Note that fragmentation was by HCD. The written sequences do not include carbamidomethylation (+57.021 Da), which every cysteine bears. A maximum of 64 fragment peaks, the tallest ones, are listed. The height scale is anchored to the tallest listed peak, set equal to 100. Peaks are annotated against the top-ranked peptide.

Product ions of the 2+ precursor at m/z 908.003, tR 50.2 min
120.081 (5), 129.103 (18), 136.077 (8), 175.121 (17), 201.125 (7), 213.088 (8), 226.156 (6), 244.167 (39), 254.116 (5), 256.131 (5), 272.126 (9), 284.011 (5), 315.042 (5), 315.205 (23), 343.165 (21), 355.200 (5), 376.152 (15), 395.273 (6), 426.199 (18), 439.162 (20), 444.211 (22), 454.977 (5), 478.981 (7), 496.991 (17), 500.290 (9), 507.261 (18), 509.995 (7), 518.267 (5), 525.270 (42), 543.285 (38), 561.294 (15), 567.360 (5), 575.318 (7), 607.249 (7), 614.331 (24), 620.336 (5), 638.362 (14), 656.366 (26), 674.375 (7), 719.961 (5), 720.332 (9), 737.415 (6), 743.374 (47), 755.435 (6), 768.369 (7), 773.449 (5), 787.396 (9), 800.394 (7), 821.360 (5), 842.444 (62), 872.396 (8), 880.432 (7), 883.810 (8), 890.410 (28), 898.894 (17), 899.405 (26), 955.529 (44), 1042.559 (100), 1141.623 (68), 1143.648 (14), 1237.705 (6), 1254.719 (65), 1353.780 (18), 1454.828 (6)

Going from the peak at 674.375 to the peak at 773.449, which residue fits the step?
The interval measures 99.074 and matches valine (V), residue mass 99.068.

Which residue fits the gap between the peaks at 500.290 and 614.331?
The gap amounts to 114.041; the matching residue is asparagine (N) at residue mass 114.043.

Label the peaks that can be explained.
y2 +PK = 244.167 | y3 +A = 315.205 | y5 +GQ = 500.290 | y6 +N = 614.331 | y7 +E = 743.374 | y8 +V = 842.444 | y9 +L = 955.529 | y10 +S = 1042.559 | y11 +V = 1141.623 | y12 +L = 1254.719 | y13 +V = 1353.780 | y14 +T = 1454.828 | b6 = 561.294 | b7 +L = 674.375 | b8 +V = 773.449 | y1-H2O = 129.103 | y2-H2O = 226.156 | y12-NH3 = 1237.705 | b3-H2O = 272.126 | b4-H2O = 343.165 | b5-H2O = 444.211 | b6-H2O = 543.285 | b7-H2O = 656.366 | b8-H2O = 755.435 | int(TV) = 201.125

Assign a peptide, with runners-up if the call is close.
TSTATVLVSLVENGQAPK, very high, 99%

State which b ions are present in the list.
b6, b7 and b8.

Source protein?
Protocadherin alpha-12 (PCDHA12, Q9UN75), residues 660 to 677.

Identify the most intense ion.
The ion y10 accounts for m/z 1042.559: the last 10 residues (SLVENGQAPK), charge 1+.